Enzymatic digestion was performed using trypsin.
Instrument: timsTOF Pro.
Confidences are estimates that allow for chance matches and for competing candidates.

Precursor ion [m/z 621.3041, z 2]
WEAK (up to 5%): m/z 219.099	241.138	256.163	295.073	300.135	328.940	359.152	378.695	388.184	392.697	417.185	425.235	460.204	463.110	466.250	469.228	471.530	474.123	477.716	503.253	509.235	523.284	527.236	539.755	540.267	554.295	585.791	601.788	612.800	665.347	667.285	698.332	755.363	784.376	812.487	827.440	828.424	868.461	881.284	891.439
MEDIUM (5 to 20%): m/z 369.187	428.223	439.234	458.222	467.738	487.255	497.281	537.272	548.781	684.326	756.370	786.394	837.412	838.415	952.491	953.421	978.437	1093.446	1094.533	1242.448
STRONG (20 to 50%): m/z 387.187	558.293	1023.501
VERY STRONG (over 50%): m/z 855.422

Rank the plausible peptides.
  KAEGTAPEAPAAE (99%)

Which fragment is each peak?
219.099: y2, 387.187: y4, 392.697: b8^2, 458.222: y5, 467.738: b10-H2O^2, 487.255: b5, 503.253: b11-H2O^2, 537.272: int. PEAPAA, 540.267: b6-H2O, 558.293: b6, 612.800: precursor-NH3^2, 684.326: y7, 755.363: y8, 784.376: b8, 837.412: b9-H2O, 855.422: b9, 952.491: b10, 1023.501: b11, 1094.533: b12

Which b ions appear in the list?
b5, b6, b8, b9, b10, b11 and b12.

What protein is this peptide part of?
Large ribosomal subunit protein bL17 (rplQ, A5FN14), residues 142 to 154.

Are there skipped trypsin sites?
The peptide has 1, after K1.

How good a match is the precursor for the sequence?
+0.1 ppm, based on a calculated m/z of 621.3040.